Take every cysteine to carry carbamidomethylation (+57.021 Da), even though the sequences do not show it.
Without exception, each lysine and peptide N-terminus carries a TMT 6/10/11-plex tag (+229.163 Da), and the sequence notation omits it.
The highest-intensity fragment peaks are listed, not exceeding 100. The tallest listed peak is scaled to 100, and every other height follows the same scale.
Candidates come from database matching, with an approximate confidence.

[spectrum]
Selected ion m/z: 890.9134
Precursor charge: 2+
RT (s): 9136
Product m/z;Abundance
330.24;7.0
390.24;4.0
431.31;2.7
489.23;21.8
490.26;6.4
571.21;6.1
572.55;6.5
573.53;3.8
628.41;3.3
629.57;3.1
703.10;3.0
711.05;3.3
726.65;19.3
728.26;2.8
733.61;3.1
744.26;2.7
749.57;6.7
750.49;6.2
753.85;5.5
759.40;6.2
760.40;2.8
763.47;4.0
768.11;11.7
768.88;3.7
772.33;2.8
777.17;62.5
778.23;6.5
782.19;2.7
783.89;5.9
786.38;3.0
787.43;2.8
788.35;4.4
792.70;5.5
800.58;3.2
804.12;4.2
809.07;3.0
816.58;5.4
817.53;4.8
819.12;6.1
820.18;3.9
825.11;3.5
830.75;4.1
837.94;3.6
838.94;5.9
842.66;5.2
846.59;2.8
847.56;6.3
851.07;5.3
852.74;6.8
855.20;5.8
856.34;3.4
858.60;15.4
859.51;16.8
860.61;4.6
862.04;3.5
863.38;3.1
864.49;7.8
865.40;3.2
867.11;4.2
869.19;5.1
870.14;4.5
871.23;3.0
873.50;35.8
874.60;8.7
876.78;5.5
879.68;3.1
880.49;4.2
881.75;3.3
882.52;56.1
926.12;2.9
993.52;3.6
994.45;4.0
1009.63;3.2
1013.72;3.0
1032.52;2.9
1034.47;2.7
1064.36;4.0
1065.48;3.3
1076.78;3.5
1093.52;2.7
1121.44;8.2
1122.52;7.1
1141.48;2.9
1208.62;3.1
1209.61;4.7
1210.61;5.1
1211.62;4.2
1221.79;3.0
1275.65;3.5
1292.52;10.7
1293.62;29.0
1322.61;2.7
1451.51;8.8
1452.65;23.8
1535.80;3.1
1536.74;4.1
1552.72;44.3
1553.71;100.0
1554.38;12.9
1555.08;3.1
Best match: CVPYDEQSNETPL - very high, 99%
PTMs: only the fixed ones
Chemical formula: C73[13C]4H118N17[15N]O28S
Calculated mass: 1779.8188 Da
Precursor mass error: -3.7 ppm
Species: Rattus norvegicus
Observed mass: 1779.812 Da
Cleavage: one end was not made by the enzyme
Order not fixed by the main ion series: P3-Y4, P12-L13
Peak identities: 330.24 y(3) | 788.35 y(7) | 1032.52 y(9) | 1292.52 y(11) | 390.24 b(1) | 489.23 b(2) | 864.49 b(5) | 993.52 b(6) | 1121.44 b(7) | 1208.62 b(8) | 1322.61 b(9) | 1451.51 b(10) | 1552.72 b(11) | 490.26 b(2) iso1 | 865.40 b(5) iso1 | 1122.52 b(7) iso1

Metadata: The biological source of the sample is Rattus norvegicus. The sample: strain: Han Wistar (RjHan:WI); time: 12 weeks on diet; diet: CDAA and CSAA animals mixed in one TMT plex. Protein digestion was performed with trypsin. Data were collected with CID fragmentation on Orbitrap Fusion Lumos. Fragment m/z values are accurate only to about 0.5.